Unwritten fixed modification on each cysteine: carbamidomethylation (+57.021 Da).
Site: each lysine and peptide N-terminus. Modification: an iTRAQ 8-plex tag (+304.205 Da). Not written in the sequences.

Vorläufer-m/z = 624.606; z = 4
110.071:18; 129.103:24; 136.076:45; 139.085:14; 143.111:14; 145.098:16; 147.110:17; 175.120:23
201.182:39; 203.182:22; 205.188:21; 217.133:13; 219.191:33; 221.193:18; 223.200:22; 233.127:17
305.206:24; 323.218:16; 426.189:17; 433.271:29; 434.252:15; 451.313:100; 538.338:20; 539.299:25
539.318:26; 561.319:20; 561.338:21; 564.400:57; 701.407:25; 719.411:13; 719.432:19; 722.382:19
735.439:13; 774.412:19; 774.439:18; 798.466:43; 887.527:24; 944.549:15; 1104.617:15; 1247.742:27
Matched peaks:
136.076	imm(Y)
433.271	b1
451.313	y1
561.338	b2
701.407	y3
774.439	b4
798.466	y4
887.527	b5
Interpretation: QQVNLQIGVVNEAPYSK - strong, 90%
Mods: only the fixed ones; Intensity explained: 31%; Bonds covered: 7 of 16; From protein: Cadherin domain-containing protein (DSC2, A0ABI7X752); Taxon: Felis catus; Observed mass: 2494.395 Da; Order not fixed by the main ion series: V3-N4, Q6-A13, Y15-S16

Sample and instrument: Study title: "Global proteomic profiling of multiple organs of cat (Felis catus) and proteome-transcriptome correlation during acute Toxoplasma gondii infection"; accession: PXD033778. organism=Felis catus. Conditions of this sample: time: 7 days post-infection. Peptides were generated by digestion with trypsin. The mass spectrometer used for acquisition was TripleTOF 5600.